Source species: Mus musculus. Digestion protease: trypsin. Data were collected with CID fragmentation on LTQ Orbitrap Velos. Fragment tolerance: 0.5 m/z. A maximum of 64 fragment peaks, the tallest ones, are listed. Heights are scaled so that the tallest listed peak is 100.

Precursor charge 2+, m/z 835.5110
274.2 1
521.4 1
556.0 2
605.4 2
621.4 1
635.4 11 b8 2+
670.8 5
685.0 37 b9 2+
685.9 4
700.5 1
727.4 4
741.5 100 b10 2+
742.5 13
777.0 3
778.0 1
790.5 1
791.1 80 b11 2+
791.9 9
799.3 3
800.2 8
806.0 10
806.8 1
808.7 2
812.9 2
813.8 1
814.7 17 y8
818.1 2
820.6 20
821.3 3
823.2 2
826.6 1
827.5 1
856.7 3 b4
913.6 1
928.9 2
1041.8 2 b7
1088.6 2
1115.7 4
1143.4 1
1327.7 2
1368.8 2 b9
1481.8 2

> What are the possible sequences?
(+229.16)-IK(+229.16)GVGGAC(+125.05)VLVA [almost certain, 99%]